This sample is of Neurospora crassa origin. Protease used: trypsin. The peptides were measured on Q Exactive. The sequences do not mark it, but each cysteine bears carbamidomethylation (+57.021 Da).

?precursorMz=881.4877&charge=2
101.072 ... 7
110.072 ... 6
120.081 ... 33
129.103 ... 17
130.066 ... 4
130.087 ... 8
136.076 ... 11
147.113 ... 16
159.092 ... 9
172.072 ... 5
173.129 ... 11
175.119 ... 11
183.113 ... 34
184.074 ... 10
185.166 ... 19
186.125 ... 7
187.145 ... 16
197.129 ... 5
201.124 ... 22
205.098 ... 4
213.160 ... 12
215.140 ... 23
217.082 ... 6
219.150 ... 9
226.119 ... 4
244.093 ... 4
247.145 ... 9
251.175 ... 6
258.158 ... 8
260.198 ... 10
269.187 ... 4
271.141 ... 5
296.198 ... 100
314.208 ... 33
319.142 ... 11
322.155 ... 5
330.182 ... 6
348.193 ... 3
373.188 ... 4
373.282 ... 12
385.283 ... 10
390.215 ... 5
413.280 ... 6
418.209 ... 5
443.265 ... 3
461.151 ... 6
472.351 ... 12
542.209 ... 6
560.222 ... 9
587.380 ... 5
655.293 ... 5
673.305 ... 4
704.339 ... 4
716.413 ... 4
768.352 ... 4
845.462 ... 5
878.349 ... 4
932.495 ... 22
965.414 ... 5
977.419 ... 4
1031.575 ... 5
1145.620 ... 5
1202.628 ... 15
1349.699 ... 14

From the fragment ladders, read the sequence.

The neutral mass of the precursor (m/z 881.4877, 2+) is 1760.961 Da.

Beginning at water plus a proton (19.018), read the y ions from the C-terminus:
y1 147.113: +128.095 = K
y2 260.198: +113.085 = L/I
y3 373.282: +113.084 = L/I
y4 472.351: +99.069 = V
y5 587.380: +115.029 = D
y6 716.413: +129.033 = E
y7 845.462: +129.049 = E
y8 932.495: +87.033 = S
y9 1031.575: +99.080 = V
y10 1145.620: +114.045 = N
y11 1202.628: +57.008 = G
y12 1349.699: +147.071 = F
How far from the last y ion to MH+? 412.27 = a gap (residues unknown)

In the b series, reading runs from the N-terminus and begins at a proton (1.007):
b2 201.124: +200.117 = perhaps L/I + S, or T + V (order unknown)
b3 314.208: +113.084 = L/I
b4 413.280: +99.072 = V

Reading, N- to C-terminus: <gap 200.117>LVFGNVSEEDVLLK (unresolved stretches are given as masses). Leu and Ile weigh the same, so both are written L.

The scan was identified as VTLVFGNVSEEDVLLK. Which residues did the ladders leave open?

Gap 200.117 -> VT (200.116)
Calculated mass 1760.956 Da; observed 1760.961 Da.

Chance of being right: 99%
Annotated peaks: 120.081 = imm F, 129.103 = y1-H2O, 130.087 = y1-NH3, 147.113 = y1, 172.072 = int(GN), 173.129 = a2, 183.113 = b2-H2O, 185.166 = int(LV-CO), 187.145 = int(TL-CO), 197.129 = int(TL-H2O), 201.124 = b2, 205.098 = int(FG), 213.160 = int(LV), 215.140 = int(TL), 217.082 = int(SE), 219.150 = int(VF-CO), 247.145 = int(VF), 260.198 = y2, 271.141 = int(GNV), 296.198 = b3-H2O, 314.208 = b3, 319.142 = int(FGN), 373.282 = y3, 385.283 = a4, 413.280 = b4, 418.209 = int(VFGN), 461.151 = int(SEED), 472.351 = y4, 587.380 = y5, 716.413 = y6, 845.462 = y7, 932.495 = y8, 1031.575 = y9, 1145.620 = y10, 1202.628 = y11, 1349.699 = y12